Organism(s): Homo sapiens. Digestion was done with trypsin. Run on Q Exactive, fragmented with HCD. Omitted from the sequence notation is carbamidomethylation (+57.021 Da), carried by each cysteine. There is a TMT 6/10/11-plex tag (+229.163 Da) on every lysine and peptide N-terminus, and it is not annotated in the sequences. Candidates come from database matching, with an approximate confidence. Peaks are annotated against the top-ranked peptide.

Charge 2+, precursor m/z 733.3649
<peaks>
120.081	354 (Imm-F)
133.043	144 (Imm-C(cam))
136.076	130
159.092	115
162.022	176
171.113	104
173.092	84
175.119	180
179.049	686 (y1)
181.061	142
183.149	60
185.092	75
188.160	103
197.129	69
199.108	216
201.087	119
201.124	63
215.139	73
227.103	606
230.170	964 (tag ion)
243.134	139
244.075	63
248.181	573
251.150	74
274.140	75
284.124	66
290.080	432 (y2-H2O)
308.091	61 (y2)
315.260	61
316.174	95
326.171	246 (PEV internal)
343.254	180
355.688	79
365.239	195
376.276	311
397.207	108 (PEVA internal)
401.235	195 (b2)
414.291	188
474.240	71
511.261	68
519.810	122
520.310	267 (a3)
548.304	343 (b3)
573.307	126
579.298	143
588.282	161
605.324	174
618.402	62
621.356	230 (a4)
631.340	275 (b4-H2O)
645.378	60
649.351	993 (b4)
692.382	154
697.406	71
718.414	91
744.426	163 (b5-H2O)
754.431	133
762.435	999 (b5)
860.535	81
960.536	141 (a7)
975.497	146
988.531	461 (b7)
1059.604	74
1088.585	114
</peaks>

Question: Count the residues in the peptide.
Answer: 11 residues in total.

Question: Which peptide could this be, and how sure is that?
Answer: GNFTLPEVAEC (very high)

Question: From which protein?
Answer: Heterogeneous nuclear ribonucleoprotein U (HNRNPU, Q00839), residues 638 to 648.

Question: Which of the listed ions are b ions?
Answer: b2, b3, b4, b5 and b7.

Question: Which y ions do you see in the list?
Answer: y1 and y2.